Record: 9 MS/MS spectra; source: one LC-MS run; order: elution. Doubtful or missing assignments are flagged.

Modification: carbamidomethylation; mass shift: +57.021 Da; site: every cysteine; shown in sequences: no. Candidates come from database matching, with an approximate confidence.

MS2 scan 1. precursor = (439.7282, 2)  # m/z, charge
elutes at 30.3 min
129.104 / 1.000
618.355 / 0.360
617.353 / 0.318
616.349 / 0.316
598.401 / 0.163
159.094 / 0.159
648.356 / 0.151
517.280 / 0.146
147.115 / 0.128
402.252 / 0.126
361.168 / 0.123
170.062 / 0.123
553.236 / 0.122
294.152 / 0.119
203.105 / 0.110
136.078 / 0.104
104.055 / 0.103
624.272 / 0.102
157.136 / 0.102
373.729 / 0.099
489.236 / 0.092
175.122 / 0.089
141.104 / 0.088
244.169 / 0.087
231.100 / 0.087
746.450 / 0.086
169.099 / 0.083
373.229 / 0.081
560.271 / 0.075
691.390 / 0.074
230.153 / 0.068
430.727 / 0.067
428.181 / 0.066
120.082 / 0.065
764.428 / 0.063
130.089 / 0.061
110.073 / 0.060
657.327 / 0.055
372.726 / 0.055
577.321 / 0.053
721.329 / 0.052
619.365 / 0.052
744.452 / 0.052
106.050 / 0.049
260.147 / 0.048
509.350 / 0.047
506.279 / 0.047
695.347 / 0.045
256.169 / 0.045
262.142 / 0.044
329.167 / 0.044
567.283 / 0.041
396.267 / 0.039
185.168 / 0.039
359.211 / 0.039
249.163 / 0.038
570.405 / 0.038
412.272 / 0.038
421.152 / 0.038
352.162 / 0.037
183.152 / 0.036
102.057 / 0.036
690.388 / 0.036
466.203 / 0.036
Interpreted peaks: immonium E (102.06), immonium F (120.08), y1 (175.12), a2 (203.11), b2 (231.10), y3 (359.21), precursor-H2O²⁺ (430.73), y4 (506.28), y5 (577.32), y6 (648.36)
Top candidate: TEAAFSPR (very likely)
Mods: none | Theoretical neutral mass: 877.4294 Da | Matched intensity: 12% | Backbone bonds with an ion: 5 of 7 | Observed mass: 877.442 Da
Probable co-eluting peptide: KVVISAPASGDM[+15.9949]K, charge 3, m/z 440.25; its peaks: y1 (147.12), y2 (294.15), y4 (466.20), y5 (553.24), b6 (598.40), y6 (624.27), y7 (721.33)

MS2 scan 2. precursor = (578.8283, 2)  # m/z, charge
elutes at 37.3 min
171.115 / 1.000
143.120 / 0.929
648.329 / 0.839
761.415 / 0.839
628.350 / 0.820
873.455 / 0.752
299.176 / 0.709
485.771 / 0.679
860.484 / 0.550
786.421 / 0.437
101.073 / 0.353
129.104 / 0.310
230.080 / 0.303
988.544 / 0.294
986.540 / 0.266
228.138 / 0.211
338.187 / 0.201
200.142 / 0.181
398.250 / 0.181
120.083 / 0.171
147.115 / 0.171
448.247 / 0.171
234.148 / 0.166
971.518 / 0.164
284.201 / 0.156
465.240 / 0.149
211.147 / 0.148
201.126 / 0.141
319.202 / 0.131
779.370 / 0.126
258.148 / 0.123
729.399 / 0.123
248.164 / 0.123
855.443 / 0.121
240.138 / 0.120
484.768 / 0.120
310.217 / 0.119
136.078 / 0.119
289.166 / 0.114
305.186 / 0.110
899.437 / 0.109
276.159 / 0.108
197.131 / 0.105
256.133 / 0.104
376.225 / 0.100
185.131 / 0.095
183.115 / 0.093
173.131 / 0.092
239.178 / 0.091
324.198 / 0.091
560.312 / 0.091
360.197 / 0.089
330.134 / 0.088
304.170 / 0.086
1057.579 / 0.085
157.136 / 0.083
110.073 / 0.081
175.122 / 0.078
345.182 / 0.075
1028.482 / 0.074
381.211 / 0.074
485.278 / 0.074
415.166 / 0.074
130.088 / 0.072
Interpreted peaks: a2 (143.12), b2 (171.12), y1 (175.12), int(LSG-H2O) (240.14), int(GTP) (256.13), int(LSG) (258.15), b3 (284.20), y2 (289.17), y9-H2O²⁺ (484.77), y5 (628.35), y6 (729.40), y7 (786.42), y8-H2O (855.44), y8 (873.46), y9 (986.54), y10 (1057.58)
Top candidate: VALSGTPIENR (near certain)
Mods: none | Theoretical neutral mass: 1155.6248 Da | Matched intensity: 36% | Backbone bonds with an ion: 8 of 10 | Observed mass: 1155.642 Da

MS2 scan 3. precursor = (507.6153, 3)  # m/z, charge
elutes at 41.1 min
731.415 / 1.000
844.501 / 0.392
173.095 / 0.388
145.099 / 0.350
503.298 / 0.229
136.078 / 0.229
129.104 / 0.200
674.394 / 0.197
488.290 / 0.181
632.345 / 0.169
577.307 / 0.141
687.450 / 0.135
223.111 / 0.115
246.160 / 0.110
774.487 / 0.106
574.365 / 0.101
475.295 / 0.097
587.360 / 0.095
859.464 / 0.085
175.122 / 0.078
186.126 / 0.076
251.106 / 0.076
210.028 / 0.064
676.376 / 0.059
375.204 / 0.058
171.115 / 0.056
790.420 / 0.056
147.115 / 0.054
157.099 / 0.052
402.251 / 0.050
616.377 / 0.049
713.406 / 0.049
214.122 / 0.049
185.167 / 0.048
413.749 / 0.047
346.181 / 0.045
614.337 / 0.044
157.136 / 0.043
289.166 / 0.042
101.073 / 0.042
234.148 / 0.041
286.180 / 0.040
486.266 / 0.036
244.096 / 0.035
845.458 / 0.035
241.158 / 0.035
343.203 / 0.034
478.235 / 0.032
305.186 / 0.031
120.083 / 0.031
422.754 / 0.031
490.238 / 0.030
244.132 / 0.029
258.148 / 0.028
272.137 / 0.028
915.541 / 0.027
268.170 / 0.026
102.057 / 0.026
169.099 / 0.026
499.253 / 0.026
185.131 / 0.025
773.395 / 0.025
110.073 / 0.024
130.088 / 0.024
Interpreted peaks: immonium E (102.06), immonium Y (136.08), y1 (175.12), b2 (244.13), y2-NH3 (272.14), y2 (289.17), y3 (402.25), b4 (478.24), y4 (503.30), b5 (577.31), y5-H2O (614.34), y5 (632.35), b6 (676.38), y6-H2O (713.41), y6 (731.42), b7-NH3 (773.40), b7 (790.42), y7 (845.46)
Top candidate: KDYAVVNVETLNR (near certain)
Mods: none | Theoretical neutral mass: 1519.7995 Da | Matched intensity: 38% | Backbone bonds with an ion: 10 of 12 | Source protein: Large ribosomal subunit protein uL15 (rplO, A0A1D2LJQ8) | Species: Brochothrix thermosphacta | Observed mass: 1519.824 Da

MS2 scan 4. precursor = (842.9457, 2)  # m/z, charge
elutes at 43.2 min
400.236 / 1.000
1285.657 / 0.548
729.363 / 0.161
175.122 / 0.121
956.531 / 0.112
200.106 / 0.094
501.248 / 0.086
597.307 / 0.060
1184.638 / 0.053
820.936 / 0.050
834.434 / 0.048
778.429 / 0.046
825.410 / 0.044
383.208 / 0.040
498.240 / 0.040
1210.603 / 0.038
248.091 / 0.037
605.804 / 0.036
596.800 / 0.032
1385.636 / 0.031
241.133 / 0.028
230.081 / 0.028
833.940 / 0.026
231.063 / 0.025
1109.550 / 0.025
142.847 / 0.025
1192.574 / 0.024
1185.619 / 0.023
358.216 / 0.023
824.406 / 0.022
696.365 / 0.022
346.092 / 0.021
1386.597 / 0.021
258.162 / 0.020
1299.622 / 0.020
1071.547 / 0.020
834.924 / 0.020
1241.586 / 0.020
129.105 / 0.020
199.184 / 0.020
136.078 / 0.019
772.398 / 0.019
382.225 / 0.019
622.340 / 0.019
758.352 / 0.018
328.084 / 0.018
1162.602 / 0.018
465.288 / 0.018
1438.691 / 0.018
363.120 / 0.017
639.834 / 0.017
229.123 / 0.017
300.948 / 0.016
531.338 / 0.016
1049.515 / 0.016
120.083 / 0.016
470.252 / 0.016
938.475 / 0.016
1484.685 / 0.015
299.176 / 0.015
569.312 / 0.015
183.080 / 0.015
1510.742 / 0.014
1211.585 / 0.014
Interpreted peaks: y1 (175.12), int(DI) (229.12), b2-NH3 (241.13), b2 (258.16), y3-H2O (382.23), y3-NH3 (383.21), y3 (400.24), y9-NH3²⁺ (470.25), y4-NH3 (498.24), b4 (501.25), b5-NH3 (597.31), b6 (729.36), y7 (772.40), precursor-H2O²⁺ (833.94), precursor-NH3²⁺ (834.43), y9 (956.53), y10 (1071.55), y11 (1184.64), b12 (1285.66)
Top candidate: TRQDIDALGSLDPQR (very likely)
Mods: none | Theoretical neutral mass: 1683.8540 Da | Matched intensity: 69% | Backbone bonds with an ion: 7 of 14 | Source protein: Uroporphyrinogen decarboxylase (hemE, A0A1D2LR59) | Species: Brochothrix thermosphacta | Observed mass: 1683.877 Da

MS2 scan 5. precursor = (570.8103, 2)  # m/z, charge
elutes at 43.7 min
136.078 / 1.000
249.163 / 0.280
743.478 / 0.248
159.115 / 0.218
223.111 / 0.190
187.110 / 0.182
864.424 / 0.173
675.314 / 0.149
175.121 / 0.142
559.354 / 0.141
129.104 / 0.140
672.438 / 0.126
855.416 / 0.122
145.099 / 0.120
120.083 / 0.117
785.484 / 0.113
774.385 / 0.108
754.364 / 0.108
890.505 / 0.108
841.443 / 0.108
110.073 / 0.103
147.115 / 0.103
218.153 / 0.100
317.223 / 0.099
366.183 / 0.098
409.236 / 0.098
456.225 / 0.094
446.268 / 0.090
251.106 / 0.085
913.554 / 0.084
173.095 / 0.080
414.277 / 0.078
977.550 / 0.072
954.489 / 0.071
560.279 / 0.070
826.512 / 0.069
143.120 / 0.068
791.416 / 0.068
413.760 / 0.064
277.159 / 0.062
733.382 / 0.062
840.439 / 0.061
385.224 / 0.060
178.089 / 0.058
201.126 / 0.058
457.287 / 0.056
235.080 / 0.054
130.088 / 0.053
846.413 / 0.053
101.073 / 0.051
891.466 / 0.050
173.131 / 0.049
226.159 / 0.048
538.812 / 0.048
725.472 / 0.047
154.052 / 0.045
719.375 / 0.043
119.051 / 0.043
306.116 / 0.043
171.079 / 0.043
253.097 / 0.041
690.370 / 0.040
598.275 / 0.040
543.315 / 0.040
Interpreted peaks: y1-H2O (129.10), y1-NH3 (130.09), immonium Y (136.08), y1 (147.12), y2-NH3 (201.13), y2 (218.15), a2 (223.11), b2 (251.11), int(SM[+15.9949]A) (306.12), y3 (317.22), y4 (446.27), precursor-CH4SO²⁺ (538.81), y5 (559.35), y6 (672.44), y7-H2O (725.47), y7 (743.48), y8-CH4SO (826.51), y9-CH4SO (913.55), y9 (977.55)
Top candidate: YSM[+15.9949]ALLEVAK (near certain)
Mods: oxidation on M3 | Theoretical neutral mass: 1139.5896 Da | Matched intensity: 42% | Backbone bonds with an ion: 9 of 9 | Source protein: ATP synthase subunit delta (atpH, A0A1D2JXZ1) | Species: Brochothrix thermosphacta | Observed mass: 1139.606 Da

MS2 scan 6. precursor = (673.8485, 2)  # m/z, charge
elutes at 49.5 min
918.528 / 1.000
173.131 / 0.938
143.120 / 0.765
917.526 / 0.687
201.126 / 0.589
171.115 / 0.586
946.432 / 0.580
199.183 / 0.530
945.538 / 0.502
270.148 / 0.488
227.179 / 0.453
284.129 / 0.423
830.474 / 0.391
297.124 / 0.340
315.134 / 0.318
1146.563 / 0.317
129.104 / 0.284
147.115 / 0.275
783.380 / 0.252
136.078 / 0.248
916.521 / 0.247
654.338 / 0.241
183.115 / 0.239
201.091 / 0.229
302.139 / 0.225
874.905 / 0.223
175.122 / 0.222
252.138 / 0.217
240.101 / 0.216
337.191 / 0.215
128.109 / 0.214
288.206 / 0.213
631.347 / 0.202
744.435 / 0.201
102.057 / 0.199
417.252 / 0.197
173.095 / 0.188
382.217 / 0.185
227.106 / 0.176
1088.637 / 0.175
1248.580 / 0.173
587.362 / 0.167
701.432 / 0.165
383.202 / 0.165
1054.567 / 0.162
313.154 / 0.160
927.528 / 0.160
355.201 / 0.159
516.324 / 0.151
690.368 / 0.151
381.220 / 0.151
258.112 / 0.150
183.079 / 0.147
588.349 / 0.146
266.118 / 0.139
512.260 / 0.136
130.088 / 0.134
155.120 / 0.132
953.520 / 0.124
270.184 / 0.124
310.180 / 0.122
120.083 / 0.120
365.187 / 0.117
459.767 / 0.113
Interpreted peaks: immonium E (102.06), y1-H2O (129.10), y1-NH3 (130.09), immonium Y (136.08), y1 (147.12), a2 (173.13), b2-H2O (183.12), b2 (201.13), b3-H2O (270.15), y2 (310.18), y3 (381.22), y4 (512.26), y6 (654.34), y7 (783.38), y10 (1146.56)
Top candidate: VTSIYEAAMAYK (near certain)
Mods: none | Theoretical neutral mass: 1345.6588 Da | Matched intensity: 26% | Backbone bonds with an ion: 7 of 11 | Observed mass: 1345.682 Da

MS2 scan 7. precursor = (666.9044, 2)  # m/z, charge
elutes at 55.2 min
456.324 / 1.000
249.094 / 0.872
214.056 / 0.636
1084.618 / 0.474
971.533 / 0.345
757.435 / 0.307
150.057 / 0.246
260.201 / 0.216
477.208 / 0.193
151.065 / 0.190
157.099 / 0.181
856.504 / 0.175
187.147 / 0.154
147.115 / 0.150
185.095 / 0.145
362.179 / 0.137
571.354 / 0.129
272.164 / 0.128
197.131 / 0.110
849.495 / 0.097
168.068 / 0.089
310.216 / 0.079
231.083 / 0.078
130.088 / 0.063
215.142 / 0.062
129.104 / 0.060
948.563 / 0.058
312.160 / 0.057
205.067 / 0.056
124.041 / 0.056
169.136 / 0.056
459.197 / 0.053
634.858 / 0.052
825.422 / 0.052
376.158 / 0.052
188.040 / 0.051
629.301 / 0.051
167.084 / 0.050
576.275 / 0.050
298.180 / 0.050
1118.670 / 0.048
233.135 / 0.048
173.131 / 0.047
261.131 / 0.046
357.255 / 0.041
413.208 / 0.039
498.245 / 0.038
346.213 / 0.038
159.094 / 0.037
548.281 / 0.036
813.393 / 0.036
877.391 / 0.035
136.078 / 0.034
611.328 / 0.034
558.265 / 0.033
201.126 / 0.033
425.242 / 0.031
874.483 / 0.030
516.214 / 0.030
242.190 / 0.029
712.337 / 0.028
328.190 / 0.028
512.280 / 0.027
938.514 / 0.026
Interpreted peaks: y1-H2O (129.10), y1-NH3 (130.09), immonium Y (136.08), y1 (147.12), a2 (187.15), b2-H2O (197.13), b2 (215.14), b3 (272.16), y3 (346.21), y8 (849.50), b9-H2O (856.50), y9 (948.56), y11 (1118.67)
Top candidate: TLGLVGYGLIAQK (very likely)
Mods: none | Theoretical neutral mass: 1331.7813 Da | Matched intensity: 15% | Backbone bonds with an ion: 6 of 12 | Observed mass: 1331.794 Da
Probable co-eluting peptide: TM[+15.9949]LDVWDPVIK, charge 2, m/z 666.86; its peaks: b2 (249.09), y2 (260.20), b3 (362.18), y4 (456.32), b4 (477.21), y5 (571.35), b5 (576.28), y6 (757.44), b7 (877.39), y8 (971.53), y9 (1084.62)

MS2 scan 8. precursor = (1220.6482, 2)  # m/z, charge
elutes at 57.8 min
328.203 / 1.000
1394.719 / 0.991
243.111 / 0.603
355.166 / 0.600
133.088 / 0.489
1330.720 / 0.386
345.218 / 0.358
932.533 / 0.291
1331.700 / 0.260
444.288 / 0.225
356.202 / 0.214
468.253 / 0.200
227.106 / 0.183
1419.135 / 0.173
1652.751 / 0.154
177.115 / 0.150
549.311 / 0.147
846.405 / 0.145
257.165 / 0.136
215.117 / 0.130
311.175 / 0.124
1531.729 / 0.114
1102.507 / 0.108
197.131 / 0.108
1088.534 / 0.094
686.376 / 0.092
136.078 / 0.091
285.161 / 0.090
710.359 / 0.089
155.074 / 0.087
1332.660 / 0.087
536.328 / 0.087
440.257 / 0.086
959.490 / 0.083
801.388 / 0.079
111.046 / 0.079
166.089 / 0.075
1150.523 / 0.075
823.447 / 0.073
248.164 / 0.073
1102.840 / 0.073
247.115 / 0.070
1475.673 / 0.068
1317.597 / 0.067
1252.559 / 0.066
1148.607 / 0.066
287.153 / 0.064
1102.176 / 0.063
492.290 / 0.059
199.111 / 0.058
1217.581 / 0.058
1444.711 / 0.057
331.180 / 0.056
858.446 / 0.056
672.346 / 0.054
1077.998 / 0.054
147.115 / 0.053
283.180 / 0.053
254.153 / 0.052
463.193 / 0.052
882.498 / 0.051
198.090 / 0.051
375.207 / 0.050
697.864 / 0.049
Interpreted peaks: y1 (147.12), y2 (248.16), y4 (444.29), b8 (882.50), b19-NH3²⁺ (1088.53)
Top candidate: AVHTLNFVLQESDQDWLPVTK (toss-up)
Observed mass: 2439.282 Da

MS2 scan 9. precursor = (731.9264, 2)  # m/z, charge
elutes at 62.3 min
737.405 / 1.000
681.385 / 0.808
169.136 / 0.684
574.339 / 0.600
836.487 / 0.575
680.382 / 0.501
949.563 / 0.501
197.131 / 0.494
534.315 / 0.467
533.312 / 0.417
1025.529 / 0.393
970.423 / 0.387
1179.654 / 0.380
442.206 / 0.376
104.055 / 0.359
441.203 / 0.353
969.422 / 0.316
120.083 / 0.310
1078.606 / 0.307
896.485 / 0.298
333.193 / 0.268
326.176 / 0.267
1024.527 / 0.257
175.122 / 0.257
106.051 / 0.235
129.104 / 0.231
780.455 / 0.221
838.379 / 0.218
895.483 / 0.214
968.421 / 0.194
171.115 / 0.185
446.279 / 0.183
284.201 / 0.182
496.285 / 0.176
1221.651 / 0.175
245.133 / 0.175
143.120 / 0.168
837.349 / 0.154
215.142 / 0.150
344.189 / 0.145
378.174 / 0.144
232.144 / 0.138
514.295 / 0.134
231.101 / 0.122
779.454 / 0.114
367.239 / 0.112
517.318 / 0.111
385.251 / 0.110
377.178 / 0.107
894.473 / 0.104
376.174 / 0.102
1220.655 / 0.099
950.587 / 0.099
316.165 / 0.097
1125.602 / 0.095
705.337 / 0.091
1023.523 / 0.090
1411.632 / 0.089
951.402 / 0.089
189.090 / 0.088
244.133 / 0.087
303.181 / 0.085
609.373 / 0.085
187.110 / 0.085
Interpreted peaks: a2 (143.12), b2 (171.12), y1 (175.12), b3 (284.20), y2 (303.18), int(LTE-H2O) (326.18), int(LTE) (344.19), b4-H2O (367.24), b4 (385.25), b5-H2O (496.29), b5 (514.30), y4 (517.32), y5 (574.34), b6-H2O (609.37), y6 (737.41), y8 (949.56), y9 (1078.61), y10 (1179.65)
Top candidate: GLLTELVYGTIQR (near certain)
Mods: none | Theoretical neutral mass: 1461.8191 Da | Matched intensity: 30% | Backbone bonds with an ion: 9 of 12 | Observed mass: 1461.838 Da

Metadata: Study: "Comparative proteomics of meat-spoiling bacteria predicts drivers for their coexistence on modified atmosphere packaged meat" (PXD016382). Conditions of this sample: material: bacterial cells; medium: meat simulation medium; time: exponential growth phase. Digestion enzyme: trypsin. Note that the data were acquired on Q Exactive HF-X with HCD fragmentation.